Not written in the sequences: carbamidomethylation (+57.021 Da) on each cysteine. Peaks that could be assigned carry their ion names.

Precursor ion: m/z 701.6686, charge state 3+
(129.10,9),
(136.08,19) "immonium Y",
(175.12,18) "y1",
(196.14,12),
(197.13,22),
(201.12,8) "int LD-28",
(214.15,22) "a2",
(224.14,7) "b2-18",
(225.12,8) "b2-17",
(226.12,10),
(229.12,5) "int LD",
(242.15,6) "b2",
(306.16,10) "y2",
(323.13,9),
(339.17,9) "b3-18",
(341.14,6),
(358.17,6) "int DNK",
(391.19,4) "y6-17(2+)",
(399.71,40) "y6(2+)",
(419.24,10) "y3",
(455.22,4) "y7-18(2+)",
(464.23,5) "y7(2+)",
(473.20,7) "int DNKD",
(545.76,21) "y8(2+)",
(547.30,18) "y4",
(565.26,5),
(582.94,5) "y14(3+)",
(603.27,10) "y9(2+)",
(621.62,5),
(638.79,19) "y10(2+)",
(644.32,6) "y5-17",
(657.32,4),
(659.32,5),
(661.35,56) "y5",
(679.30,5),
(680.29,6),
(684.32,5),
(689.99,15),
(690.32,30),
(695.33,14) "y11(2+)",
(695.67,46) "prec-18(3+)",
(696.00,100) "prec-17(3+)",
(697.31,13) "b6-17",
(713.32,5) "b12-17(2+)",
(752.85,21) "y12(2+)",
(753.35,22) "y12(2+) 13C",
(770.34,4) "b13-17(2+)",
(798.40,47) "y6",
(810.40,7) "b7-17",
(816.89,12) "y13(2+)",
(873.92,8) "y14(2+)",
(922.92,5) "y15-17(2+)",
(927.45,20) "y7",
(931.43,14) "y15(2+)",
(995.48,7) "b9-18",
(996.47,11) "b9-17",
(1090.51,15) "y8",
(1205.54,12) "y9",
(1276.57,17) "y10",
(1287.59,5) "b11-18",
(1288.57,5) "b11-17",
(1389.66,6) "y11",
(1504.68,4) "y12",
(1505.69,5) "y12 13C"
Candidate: QLDNKDIADYEHNQLMR (99%)
Chemical formula: C88H139N27O31S | Bonds covered: 15 of 16 | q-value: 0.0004 | From protein: Phosphoenolpyruvate carboxylase (ppc, Q8X743) | Taxon: Escherichia coli | Residues whose order the peaks leave open: Q1-L2

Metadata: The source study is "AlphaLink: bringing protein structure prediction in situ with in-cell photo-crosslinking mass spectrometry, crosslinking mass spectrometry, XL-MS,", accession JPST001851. In terms of species, the sample is from Escherichia coli. Enzyme used for proteolysis: trypsin. Data were collected on Orbitrap Fusion Lumos.